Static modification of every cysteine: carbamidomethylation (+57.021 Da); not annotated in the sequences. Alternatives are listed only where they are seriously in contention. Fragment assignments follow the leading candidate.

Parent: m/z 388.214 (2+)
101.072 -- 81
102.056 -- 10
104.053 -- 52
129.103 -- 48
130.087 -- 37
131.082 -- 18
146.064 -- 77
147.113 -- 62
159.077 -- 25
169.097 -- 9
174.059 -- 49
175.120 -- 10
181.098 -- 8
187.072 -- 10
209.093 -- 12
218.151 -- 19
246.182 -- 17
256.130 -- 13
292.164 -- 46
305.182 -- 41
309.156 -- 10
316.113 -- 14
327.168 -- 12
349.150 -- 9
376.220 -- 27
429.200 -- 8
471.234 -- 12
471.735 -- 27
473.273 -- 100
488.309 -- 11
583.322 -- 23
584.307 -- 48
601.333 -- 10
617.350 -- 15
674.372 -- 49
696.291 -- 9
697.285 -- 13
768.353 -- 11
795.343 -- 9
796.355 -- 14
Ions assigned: y1 +K = 147.113; y2 +V = 246.182; y4 +LE = 488.309; y5 +E = 617.350; y6 +G = 674.372; b2 +TG = 159.077; y1-H2O = 129.103; y1-NH3 = 130.087; a2 = 131.082; internal-GELE = 429.200; imm. E = 102.056
Leading candidate: TGELEVK
Confidence in the match: tentative
Runners-up: TGEVELK, tentative
More than one sequence is compatible with the scan.
Precursor neutral mass: 774.413 Da

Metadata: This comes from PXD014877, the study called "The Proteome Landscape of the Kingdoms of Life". A survey of the proteomes of about 100 taxonomically diverse organisms from all kingdoms of life (bacteria, archaea, protists, fungi, plants, animals), measured with one standardized workflow using a microstructured chromatography column. Eukaryotic digests were split into 8 high-pH reversed-phase fractions, while prokaryotes were measured as single runs. The data are used to compare proteome composition across species and to train peptide property prediction. Digestion of the proteins employed trypsin. Precursors were fragmented using HCD; instrument: Q Exactive.